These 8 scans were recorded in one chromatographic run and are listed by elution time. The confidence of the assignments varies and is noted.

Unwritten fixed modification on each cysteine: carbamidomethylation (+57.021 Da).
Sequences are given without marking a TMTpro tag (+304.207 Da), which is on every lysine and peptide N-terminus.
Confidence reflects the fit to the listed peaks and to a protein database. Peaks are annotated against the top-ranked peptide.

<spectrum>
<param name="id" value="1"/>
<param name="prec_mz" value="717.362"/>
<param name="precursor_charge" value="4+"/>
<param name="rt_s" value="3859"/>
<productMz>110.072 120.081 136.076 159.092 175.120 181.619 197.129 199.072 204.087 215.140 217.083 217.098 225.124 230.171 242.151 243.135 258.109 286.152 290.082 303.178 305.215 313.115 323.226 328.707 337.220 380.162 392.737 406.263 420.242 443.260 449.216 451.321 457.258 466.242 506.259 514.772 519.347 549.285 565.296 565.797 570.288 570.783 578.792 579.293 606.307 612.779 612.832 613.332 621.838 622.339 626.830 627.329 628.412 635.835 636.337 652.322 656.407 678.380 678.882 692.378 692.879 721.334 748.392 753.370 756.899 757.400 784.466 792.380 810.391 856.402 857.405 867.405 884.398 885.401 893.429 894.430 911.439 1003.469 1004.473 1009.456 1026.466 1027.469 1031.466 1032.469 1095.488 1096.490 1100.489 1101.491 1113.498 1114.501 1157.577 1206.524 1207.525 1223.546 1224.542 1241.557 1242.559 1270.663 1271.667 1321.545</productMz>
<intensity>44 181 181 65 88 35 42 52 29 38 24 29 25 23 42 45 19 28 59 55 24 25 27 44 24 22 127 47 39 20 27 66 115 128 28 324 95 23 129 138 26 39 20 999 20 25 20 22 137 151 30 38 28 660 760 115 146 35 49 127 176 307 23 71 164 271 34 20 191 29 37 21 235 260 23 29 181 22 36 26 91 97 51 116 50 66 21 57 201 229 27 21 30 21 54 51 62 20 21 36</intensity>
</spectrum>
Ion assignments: 110.072 (imm(H)), 136.076 (imm(Y)), 159.092 (imm(W)), 175.120 (y1+), 199.072 (DT-H2O internal), 215.140 (EL-CO internal), 217.083 (DT internal), 225.124 (EL-H2O internal), 242.151 (IQ internal), 243.135 (EL internal), 258.109 (QE internal), 286.152 (y2-NH3+), 303.178 (y2+), 305.215 (intact tag), 328.707 (b3++), 392.737 (b4++), 406.263 (b1+), 449.216 (y3-NH3+), 457.258 (b5++), 466.242 (y3+), 506.259 (b6-NH3++), 514.772 (b6++), 519.347 (b2+), 570.288 (b7-H2O++), 570.783 (b7-NH3++), 579.293 (b7++), 626.830 (b8-H2O++), 627.329 (b8-H2O++ 13C), 628.412 (a3+), 635.835 (b8++), 636.337 (b8++ 13C), 652.322 (y4+), 656.407 (b3+), 692.378 (b9++), 692.879 (b9++ 13C), 748.392 (b10-NH3++), 753.370 (y5+), 756.899 (b10++), 757.400 (b10++ 13C), 784.466 (b4+), 792.380 (y6-H2O+), 810.391 (y6+), 893.429 (y7-H2O+), 911.439 (y7+), 1026.466 (y8+), 1027.469 (y8+ 13C), 1095.488 (y9-H2O+), 1096.490 (y9-H2O+ 13C), 1113.498 (y9+), 1114.501 (y9+ 13C), 1157.577 (b7+), 1223.546 (y10-H2O+), 1224.542 (y10-NH3+), 1241.557 (y10+), 1242.559 (y10+ 13C), 1270.663 (b8+), 1271.667 (b8+ 13C)
Likeliest peptide: TIHQEDELIEIQSDTGTWYQR (confidence 99%)
Matched intensity: 71%
Bond coverage: 20 of 20
Species: Mus musculus

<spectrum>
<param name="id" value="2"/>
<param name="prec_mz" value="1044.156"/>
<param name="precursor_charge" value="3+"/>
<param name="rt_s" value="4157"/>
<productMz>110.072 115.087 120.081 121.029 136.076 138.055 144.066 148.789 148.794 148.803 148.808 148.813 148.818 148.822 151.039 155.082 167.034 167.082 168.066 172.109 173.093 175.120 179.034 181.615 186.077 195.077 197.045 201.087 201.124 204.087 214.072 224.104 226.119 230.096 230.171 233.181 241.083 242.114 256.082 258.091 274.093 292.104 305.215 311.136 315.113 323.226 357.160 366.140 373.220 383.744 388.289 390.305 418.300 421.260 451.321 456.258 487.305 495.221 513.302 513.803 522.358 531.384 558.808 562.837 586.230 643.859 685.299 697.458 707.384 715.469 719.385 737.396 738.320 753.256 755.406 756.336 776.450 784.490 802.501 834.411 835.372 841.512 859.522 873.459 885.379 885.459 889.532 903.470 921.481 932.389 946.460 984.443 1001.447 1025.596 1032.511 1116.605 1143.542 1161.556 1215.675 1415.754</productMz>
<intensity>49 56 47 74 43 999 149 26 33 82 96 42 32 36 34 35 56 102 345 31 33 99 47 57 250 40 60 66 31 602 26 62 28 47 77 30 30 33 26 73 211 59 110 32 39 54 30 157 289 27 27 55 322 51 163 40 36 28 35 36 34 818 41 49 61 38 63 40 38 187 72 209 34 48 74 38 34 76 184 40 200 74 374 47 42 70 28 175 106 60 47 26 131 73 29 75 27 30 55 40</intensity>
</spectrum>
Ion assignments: 175.120 (y1+), 224.104 (SGP-H2O internal), 242.114 (SGP internal), 305.215 (intact tag), 315.113 (GPC internal), 357.160 (PCV internal), 373.220 (y3+), 390.305 (a1+), 418.300 (b1+), 456.258 (y4-H3PO4+), 531.384 (b2+), 586.230 (PSSGPC internal), 697.458 (b4-H2O+), 715.469 (b4+), 737.396 (y7-H3PO4+), 738.320 (y6+), 784.490 (b5-H2O+), 802.501 (b5+), 835.372 (y7+), 841.512 (b6-H2O+), 859.522 (b6+), 1001.447 (y9-H3PO4+), 1116.605 (b8+), 1215.675 (b9+), 1415.754 (b11+)
Likeliest peptide: LLPSSGPCVAEVSTAEEPS(ph)PPST(ph)PTR (confidence 80%) or LLPSSGPCVAEVS(ph)TAEEPSPPST(ph)PTR (confidence 10%)
Too few site-determining ions to place the modification firmly.
Species: Mus musculus

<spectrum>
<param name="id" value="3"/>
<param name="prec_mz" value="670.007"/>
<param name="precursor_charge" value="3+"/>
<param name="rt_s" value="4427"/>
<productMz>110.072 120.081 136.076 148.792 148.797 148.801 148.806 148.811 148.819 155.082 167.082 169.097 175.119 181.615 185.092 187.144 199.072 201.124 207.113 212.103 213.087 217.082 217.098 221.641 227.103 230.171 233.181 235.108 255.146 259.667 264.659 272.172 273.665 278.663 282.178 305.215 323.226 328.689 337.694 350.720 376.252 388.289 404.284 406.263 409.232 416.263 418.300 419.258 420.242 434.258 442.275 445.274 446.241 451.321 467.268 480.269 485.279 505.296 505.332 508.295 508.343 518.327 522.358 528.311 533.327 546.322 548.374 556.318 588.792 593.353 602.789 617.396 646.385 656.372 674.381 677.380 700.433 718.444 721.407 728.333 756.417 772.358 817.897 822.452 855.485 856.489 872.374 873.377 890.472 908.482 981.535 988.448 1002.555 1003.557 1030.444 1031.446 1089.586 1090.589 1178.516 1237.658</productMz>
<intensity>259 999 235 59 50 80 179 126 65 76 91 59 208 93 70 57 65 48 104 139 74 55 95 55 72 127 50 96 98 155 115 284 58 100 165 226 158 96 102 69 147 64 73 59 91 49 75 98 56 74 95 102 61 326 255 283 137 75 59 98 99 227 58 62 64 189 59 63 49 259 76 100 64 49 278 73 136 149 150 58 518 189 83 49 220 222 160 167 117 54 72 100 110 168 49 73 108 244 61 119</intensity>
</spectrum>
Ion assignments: 110.072 (imm(H)), 120.081 (imm(F)), 136.076 (imm(Y)), 175.119 (y1+), 255.146 (y2-NH3+), 272.172 (y2+), 305.215 (intact tag), 376.252 (b1+), 409.232 (y3+), 445.274 (b2-H3PO4+), 480.269 (y4+), 546.322 (b3-H3PO4+), 593.353 (y5+), 674.381 (b4-H3PO4+), 756.417 (y6+), 772.358 (b4+), 855.485 (y7+), 856.489 (y7+ 13C), 908.482 (b6-H3PO4+), 988.448 (b6-H2O+), 1002.555 (y8+), 1089.586 (y9+)
Likeliest peptide: AS(ph)TQFSFVYLAHPR (confidence 80%) or AST(ph)QFSFVYLAHPR (confidence 15%)
Too few site-determining ions to place the modification firmly.
Species: Mus musculus

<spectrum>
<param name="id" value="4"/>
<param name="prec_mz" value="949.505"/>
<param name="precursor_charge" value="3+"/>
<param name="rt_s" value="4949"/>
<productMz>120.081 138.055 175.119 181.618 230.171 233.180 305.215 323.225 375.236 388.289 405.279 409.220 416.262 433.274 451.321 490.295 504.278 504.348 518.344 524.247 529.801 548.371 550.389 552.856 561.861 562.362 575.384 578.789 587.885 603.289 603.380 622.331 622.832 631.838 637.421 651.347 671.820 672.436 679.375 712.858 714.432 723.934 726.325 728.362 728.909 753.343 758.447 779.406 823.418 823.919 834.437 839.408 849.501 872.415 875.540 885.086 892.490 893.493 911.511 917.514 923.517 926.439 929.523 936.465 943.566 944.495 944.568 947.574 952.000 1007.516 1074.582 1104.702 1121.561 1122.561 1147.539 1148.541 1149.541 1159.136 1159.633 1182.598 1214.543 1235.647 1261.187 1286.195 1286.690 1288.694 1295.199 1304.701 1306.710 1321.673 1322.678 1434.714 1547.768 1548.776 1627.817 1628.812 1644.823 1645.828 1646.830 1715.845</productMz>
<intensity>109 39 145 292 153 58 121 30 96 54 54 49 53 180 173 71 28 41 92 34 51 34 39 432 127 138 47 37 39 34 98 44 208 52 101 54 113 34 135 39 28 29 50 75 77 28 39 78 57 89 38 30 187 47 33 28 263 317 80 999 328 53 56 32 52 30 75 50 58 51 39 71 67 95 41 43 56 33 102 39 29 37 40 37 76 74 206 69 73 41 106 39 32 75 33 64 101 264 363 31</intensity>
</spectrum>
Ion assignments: 120.081 (imm(F)), 175.119 (y1+), 305.215 (intact tag), 375.236 (y3+), 405.279 (a1+), 433.274 (b1+), 490.295 (b2+), 504.278 (y4+), 518.344 (b4++), 552.856 (b5-H3PO4++), 575.384 (a3+), 603.380 (b3+), 651.347 (y5+), 714.432 (b8-H3PO4++), 779.406 (y7+), 892.490 (y8+), 1007.516 (y9+), 1104.702 (b5-H3PO4+), 1121.561 (y10+), 1122.561 (y17++), 1321.673 (y12+), 1547.768 (y14+), 1644.823 (y15+)
Likeliest peptide: QGLKS(ph)PPESLNDLGAFESLR (confidence 99%)
Matched intensity: 25%
Bond coverage: 15 of 19
Species: Mus musculus

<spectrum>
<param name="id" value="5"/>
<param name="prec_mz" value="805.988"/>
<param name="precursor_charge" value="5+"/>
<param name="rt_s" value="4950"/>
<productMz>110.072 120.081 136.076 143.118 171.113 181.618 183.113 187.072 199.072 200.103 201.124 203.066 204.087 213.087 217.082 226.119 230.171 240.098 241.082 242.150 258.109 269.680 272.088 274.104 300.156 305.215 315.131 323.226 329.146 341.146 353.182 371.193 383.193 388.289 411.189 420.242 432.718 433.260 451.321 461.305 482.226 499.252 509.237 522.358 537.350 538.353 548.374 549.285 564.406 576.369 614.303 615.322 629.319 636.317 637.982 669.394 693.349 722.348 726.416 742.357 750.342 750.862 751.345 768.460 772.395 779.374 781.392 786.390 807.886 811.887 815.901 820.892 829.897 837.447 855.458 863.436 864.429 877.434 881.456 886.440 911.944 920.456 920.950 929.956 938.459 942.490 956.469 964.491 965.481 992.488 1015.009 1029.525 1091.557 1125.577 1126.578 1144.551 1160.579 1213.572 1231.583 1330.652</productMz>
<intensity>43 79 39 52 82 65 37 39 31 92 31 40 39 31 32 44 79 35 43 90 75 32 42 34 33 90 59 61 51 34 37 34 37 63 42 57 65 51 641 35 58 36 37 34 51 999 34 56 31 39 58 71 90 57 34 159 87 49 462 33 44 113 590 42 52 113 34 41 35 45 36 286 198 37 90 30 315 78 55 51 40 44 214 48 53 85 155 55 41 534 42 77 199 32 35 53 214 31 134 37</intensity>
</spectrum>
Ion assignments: 143.118 (AV-CO internal), 171.113 (AV internal), 183.113 (LS-H2O internal), 187.072 (EG internal), 199.072 (ES-H2O internal), 200.103 (AQ internal), 201.124 (LS internal), 203.066 (SD internal), 217.082 (ES internal), 226.119 (PQ internal), 240.098 (QE-H2O internal), 242.150 (LQ internal), 258.109 (QE internal), 269.680 (y2++), 274.104 (DGT internal), 300.156 (EGL internal), 305.215 (intact tag), 315.131 (QEG internal), 329.146 (AQE internal), 341.146 (PQD internal), 371.193 (EGLA internal), 420.242 (b1+), 451.321 (y1+), 538.353 (y2+), 549.285 (b2+), 636.317 (b3+), 669.394 (y3+), 726.416 (y4+), 751.345 (b4+), 837.447 (y5-H2O+), 855.458 (y5+), 864.429 (b5+), 942.490 (y6+), 964.491 (a6+), 992.488 (b6+), 1029.525 (y7+), 1091.557 (b7+), 1126.578 (y20-H2O++), 1144.551 (y8+), 1160.579 (b8-H3PO4+), 1213.572 (y9-H2O+), 1231.583 (y9+), 1330.652 (y10+)
Likeliest peptide: DESDLQVS(ph)PQDGTLSAVAQEGLAVSDSSEGMSK (confidence 99%)
Matched intensity: 63%
Bond coverage: 17 of 32
Species: Mus musculus

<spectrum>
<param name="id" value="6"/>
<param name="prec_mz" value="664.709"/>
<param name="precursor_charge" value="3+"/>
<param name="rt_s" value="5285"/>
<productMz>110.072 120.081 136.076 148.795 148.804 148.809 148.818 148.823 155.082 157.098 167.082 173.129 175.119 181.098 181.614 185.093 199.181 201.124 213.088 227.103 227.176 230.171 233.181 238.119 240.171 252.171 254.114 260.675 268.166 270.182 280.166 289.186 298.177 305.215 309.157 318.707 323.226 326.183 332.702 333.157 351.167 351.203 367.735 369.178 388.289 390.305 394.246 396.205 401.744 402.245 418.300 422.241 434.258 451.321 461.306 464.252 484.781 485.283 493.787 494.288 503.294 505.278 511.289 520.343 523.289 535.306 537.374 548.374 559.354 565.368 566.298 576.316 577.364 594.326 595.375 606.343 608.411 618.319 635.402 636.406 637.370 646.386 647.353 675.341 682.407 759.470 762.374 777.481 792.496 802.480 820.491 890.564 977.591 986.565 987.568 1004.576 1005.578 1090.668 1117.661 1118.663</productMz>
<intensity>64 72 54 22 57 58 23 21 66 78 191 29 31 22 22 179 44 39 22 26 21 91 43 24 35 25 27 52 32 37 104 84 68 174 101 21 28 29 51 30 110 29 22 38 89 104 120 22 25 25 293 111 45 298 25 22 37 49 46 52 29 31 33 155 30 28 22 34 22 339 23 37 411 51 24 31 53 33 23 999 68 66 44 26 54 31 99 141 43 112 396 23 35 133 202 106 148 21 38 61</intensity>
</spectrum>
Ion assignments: 120.081 (imm(F)), 157.098 (PS-CO internal), 167.082 (PS-H2O internal), 173.129 (SL-CO internal), 185.093 (PS internal), 199.181 (LL-CO internal), 201.124 (SL internal), 227.176 (LL internal), 260.675 (y2-H3PO4++), 280.166 (PSL-H2O internal), 289.186 (y3-H3PO4++), 298.177 (PSL internal), 305.215 (intact tag), 332.702 (y4-H3PO4++), 369.178 (PSPS internal), 390.305 (a1+), 418.300 (b1+), 451.321 (y1+), 520.343 (y2-H3PO4+), 537.374 (a2+), 565.368 (b2+), 577.364 (y3-H3PO4+), 608.411 (a3+), 618.319 (y2+), 636.406 (b3+), 675.341 (y3+), 762.374 (y4+), 777.481 (y5-H3PO4+), 792.496 (a5+), 802.480 (b5-H2O+), 820.491 (b5+), 890.564 (y6-H3PO4+), 977.591 (y7-H3PO4+), 986.565 (b7-H2O+), 1004.576 (b7+), 1117.661 (b8+)
Likeliest peptide: IFAPSPSLLSGS(ph)K (confidence 99%)
Matched intensity: 63%
Bond coverage: 10 of 12
Species: Mus musculus

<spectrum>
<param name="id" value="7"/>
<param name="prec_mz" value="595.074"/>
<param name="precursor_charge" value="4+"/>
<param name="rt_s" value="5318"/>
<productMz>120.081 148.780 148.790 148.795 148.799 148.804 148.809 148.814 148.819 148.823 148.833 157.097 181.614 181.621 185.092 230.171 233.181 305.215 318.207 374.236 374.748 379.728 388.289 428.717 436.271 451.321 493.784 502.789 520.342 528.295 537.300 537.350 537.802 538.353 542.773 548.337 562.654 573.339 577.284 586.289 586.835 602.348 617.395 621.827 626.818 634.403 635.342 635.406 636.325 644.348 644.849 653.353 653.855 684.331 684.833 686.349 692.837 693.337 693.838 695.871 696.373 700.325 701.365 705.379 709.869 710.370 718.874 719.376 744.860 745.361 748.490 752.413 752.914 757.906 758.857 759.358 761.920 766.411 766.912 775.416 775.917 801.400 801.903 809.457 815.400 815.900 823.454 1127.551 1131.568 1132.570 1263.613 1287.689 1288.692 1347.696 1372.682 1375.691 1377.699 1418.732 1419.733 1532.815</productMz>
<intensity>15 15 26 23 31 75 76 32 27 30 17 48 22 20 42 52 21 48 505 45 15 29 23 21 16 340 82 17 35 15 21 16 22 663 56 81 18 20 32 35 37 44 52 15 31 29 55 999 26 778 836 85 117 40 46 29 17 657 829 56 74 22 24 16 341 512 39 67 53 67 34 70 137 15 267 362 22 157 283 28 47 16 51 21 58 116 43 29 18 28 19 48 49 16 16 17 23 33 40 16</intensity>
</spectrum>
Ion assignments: 157.097 (PS-CO internal), 185.092 (PS internal), 305.215 (intact tag), 318.207 (y3++), 374.748 (y4++), 379.728 (b4-H3PO4++), 428.717 (b4++), 436.271 (b5-H3PO4++), 451.321 (y1+), 493.784 (b6-H3PO4++), 520.342 (y2-H2O+), 537.300 (b7-H3PO4++), 537.802 (b7-H3PO4++ 13C), 538.353 (y2+), 542.773 (b6++), 577.284 (b7-H2O++), 586.289 (b7++), 586.835 (b8-H3PO4++), 602.348 (b3-H3PO4+), 617.395 (y3-H2O+), 626.818 (b8-H2O++), 635.406 (y3+), 644.348 (b9-H3PO4++), 644.849 (b9-H3PO4++ 13C), 684.331 (b9-H2O++), 684.833 (b9-H2O++ 13C), 693.337 (b9++), 693.838 (b9++ 13C), 696.373 (y10-NH3++), 700.325 (b3+), 709.869 (b10-H3PO4++), 710.370 (b10-H3PO4++ 13C), 748.490 (y4+), 752.914 (y11-NH3++), 758.857 (b10++), 759.358 (b10++ 13C), 766.411 (b11-H3PO4++), 766.912 (b11-H3PO4++ 13C), 815.400 (b11++), 1287.689 (b9-H3PO4+), 1288.692 (b9-H3PO4+ 13C), 1418.732 (b10-H3PO4+), 1419.733 (b10-H3PO4+ 13C)
Likeliest peptide: S(ph)LDRLDSVDMLLPSK (confidence 99%)
Matched intensity: 81%
Bond coverage: 10 of 14
Species: Mus musculus

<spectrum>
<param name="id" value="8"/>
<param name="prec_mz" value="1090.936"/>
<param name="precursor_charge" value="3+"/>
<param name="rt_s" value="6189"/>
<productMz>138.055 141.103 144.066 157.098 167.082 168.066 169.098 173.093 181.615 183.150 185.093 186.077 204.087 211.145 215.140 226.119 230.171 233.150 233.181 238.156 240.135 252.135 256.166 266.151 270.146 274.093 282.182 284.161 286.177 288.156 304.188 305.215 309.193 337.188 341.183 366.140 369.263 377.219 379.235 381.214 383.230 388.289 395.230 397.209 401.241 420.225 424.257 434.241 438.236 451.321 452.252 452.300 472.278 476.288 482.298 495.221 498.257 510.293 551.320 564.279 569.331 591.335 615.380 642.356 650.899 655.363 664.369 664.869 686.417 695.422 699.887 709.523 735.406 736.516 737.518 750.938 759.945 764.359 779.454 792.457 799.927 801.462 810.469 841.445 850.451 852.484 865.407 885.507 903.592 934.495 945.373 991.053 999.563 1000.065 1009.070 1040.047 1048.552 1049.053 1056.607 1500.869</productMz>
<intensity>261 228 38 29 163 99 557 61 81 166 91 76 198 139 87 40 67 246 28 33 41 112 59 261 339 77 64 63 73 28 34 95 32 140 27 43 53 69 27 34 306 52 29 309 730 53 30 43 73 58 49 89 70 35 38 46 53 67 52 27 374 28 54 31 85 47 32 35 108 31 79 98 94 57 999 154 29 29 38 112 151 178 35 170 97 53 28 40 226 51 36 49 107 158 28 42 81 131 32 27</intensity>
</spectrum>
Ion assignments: 141.103 (PA-CO internal), 157.098 (PS-CO internal), 167.082 (PS-H2O internal), 169.098 (PA internal), 173.093 (AT internal), 183.150 (LP-CO internal), 185.093 (PS internal), 211.145 (LP internal), 215.140 (y2-H2O+), 233.150 (y2+), 240.135 (APA internal), 252.135 (TPA-H2O internal), 266.151 (PAP internal), 270.146 (TPA internal), 282.182 (PAL internal), 284.161 (PSV internal), 286.177 (y3-H2O+), 304.188 (y3+), 305.215 (intact tag), 337.188 (PAPA internal), 341.183 (APAT internal), 369.263 (b1++), 381.214 (PSVP internal), 383.230 (y4-H2O+), 395.230 (PLPS internal), 397.209 (PALD internal), 401.241 (y4+), 438.236 (PAPAT internal), 452.252 (PSVPA internal), 452.300 (b3-H3PO4++), 472.278 (y5+), 510.293 (PALDL internal), 551.320 (y6-H2O+), 569.331 (y6+), 591.335 (b5-H2O++), 615.380 (b6-H3PO4++), 650.899 (b7-H3PO4++), 655.363 (b6-H2O++), 664.369 (b6++), 664.869 (b6++ 13C), 686.417 (b8-H3PO4++), 699.887 (b7++), 709.523 (a1+), 735.406 (b8++), 737.518 (b1+), 750.938 (b9-H3PO4++), 799.927 (b9++), 801.462 (b10-H3PO4++), 841.445 (b10-H2O++), 850.451 (b10++), 852.484 (y9+), 885.507 (b12-H3PO4++), 903.592 (b3-H3PO4+), 934.495 (b12++), 999.563 (b14-H3PO4++), 1000.065 (b14-H3PO4++ 13C), 1040.047 (b14-NH3++), 1048.552 (b14++), 1049.053 (b14++ 13C), 1500.869 (b9-H3PO4+)
Likeliest peptide: KPS(ph)PTQAAETPALDLPLPSVPAPATL (confidence 99%)
Matched intensity: 79%
Bond coverage: 14 of 25
Species: Mus musculus

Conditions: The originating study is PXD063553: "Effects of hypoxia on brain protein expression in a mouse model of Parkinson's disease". The biological source of the sample is Mus musculus. The sample: strain: C57BL/6J; material: substantia nigra; extract: phosphopeptide enrichment (Fe-NTA); method: TMTpro multiplex, Orbitrap LC-MS/MS; mixed conditions: alpha-synuclein monomer or preformed fibril injection, normoxia (21% oxygen) or hypoxia (11% oxygen). The proteins underwent trypsin digestion. Note that fragmentation was by HCD.